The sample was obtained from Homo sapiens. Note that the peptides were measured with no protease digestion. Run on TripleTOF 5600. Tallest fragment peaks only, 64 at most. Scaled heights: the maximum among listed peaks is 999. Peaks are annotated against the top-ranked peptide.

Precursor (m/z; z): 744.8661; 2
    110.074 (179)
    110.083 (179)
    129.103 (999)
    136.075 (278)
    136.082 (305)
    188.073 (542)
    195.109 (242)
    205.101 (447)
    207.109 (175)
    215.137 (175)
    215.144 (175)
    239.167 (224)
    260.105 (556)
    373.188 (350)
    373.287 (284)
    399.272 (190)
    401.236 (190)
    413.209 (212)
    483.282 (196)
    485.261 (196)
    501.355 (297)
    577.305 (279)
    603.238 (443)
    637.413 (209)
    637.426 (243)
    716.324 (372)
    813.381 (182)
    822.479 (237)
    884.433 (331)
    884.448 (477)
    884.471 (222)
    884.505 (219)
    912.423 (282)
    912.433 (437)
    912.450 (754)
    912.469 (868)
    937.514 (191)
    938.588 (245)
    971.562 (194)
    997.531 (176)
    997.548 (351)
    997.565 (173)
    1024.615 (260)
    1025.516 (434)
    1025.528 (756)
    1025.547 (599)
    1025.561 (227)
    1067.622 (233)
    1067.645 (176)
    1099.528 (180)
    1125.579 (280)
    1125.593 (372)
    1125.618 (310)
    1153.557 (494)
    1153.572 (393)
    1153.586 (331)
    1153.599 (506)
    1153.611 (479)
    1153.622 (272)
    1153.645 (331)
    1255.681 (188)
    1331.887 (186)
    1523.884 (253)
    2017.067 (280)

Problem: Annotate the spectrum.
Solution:
y1 +W: 205.101
b5: 603.238
b6 +L: 716.324
b7 +P: 813.381
b8 +V: 912.450
b9 +I: 1025.528
b10 +Q: 1153.586
b10++: 577.305
y8-NH3: 1025.561
a8: 884.448
a9: 997.531
a10: 1125.593

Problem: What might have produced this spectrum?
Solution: SEDDRLPVIQMW (99%)